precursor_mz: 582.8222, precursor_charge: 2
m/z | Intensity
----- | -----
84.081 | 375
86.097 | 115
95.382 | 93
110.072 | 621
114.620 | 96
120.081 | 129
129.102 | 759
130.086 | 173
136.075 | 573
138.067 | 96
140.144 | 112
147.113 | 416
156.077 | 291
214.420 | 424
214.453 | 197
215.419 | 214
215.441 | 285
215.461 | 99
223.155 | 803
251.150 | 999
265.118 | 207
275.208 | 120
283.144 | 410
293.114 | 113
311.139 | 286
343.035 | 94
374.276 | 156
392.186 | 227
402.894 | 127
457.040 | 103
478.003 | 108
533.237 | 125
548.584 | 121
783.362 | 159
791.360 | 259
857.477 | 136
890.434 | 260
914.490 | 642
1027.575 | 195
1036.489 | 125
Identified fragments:
m/z 84.08: imm. K-NH3
m/z 86.10: imm. L/I
m/z 110.07: imm. H
m/z 129.10: y1-H2O
m/z 130.09: y1-NH3
m/z 147.11: y1
m/z 223.16: a2
m/z 251.15: b2
m/z 275.21: y2
m/z 374.28: y3
m/z 791.36: b8
m/z 857.48: y8
m/z 890.43: b9
m/z 914.49: y9
m/z 1027.58: y10
Best match: HLGPSPSDVKK
Confidence: very strong, 99%
Chemical formula: C51H85N15O16
Monoisotopic mass: 1163.6299 Da
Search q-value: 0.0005
From protein: Glycine dehydrogenase (decarboxylating), mitochondrial (GCV2, P49095)
Position in protein: 71-81
Neutral mass: 1163.630 Da
Residues whose order the peaks leave open: P4-D8

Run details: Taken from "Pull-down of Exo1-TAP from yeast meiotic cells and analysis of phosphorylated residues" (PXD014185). Taxonomy: Saccharomyces cerevisiae. Conditions of this sample: strain: VBD2070; material: meiotic cells; genotype: ndt80 deletion, Exo1-TAP, inducible CDC5; treatment: CDC5 induction; time: 8 h 15 min in meiosis (1 h 15 min after CDC5 induction); medium: sporulation medium; extract: Exo1-TAP pull-down, excised gel band. The protein sample was treated with trypsin for digestion. Fragmentation was carried out by HCD, with Q Exactive HF-X as the instrument.